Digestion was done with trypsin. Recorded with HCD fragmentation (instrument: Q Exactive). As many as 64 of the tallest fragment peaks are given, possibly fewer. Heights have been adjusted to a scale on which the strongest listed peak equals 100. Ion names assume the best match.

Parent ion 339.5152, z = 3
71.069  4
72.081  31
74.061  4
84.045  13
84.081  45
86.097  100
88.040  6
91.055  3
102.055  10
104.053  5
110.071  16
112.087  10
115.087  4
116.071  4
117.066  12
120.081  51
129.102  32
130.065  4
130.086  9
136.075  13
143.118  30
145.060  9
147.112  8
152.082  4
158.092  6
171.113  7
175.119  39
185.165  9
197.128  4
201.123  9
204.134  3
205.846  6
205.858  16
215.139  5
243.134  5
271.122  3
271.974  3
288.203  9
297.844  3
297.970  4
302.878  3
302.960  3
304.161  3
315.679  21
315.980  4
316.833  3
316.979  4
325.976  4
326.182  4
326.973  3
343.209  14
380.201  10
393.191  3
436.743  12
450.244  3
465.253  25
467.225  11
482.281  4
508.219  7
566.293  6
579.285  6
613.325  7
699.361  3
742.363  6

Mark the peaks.
  175.119 y1
  343.209 y3
  315.679 y5^2+
  380.201 y6^2+
  436.743 y7^2+
  465.253 y8^2+
  145.060 b2
  158.092 y1-17
  326.182 y3-17
  482.281 y4-17
  613.325 y5-17
  742.363 y6-17
  117.066 a2
  84.045 immonium E-18
  86.097 immonium L/I
  102.055 immonium E
  104.053 immonium M
  112.087 immonium R-17

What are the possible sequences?
SGLEMRPAR [confident, 99%]

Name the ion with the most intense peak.
The signal at m/z 86.097 is annotated immonium L/I: the immonium ion of leucine or isoleucine.

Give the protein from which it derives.
Sorbin and SH3 domain-containing protein 1 (Sorbs1, Q62417), residues 1047 to 1055.